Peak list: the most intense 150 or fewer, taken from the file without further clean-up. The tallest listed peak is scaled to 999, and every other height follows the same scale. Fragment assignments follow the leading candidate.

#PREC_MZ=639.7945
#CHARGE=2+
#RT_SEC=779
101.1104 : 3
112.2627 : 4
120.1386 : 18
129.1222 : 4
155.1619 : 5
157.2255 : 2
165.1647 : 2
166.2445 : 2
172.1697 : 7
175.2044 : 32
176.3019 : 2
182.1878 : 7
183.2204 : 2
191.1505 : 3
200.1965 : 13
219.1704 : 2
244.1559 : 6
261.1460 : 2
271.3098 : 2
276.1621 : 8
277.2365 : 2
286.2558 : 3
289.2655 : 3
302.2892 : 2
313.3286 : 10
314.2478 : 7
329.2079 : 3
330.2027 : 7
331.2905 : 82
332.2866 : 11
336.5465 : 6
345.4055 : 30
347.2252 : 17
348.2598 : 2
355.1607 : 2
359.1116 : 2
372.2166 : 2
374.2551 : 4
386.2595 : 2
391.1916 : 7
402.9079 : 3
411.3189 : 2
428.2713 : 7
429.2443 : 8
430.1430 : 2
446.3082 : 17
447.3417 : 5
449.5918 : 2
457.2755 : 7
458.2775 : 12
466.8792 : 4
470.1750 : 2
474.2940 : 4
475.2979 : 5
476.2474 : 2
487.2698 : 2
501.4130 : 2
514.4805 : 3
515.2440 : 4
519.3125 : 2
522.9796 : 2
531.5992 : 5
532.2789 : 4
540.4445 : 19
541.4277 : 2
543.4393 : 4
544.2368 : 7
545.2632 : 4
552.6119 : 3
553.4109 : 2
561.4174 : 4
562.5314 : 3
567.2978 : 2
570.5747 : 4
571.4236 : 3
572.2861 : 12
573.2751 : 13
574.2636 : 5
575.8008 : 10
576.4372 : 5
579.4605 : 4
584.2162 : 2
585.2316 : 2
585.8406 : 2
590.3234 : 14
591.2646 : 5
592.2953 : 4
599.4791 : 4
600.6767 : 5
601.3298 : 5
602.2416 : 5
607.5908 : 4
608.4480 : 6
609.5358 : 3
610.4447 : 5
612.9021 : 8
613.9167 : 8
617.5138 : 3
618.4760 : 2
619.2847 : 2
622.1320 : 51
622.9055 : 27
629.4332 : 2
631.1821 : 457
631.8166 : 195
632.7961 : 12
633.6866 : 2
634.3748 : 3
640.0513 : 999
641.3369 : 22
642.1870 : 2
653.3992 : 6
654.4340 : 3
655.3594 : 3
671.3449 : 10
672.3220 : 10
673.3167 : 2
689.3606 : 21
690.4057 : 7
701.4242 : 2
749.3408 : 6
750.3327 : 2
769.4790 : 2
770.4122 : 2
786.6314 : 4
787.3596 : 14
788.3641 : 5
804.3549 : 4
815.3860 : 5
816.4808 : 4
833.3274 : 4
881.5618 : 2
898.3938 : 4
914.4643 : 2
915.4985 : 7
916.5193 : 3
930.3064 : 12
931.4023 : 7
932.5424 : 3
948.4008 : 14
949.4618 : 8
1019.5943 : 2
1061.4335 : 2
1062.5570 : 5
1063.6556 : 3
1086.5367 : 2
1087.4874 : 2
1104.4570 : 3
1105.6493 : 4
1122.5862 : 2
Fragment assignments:
- y6, 804.3549
- b7, 833.3274
- b9, 1104.4570
- y4-NH3, 544.2368
Match: QAFQDQDDRR
Conf.: 0.60
Observed mass: 1277.574 Da

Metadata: MS2 fragmentation method: HCD. These are synthetic peptides, not a digest.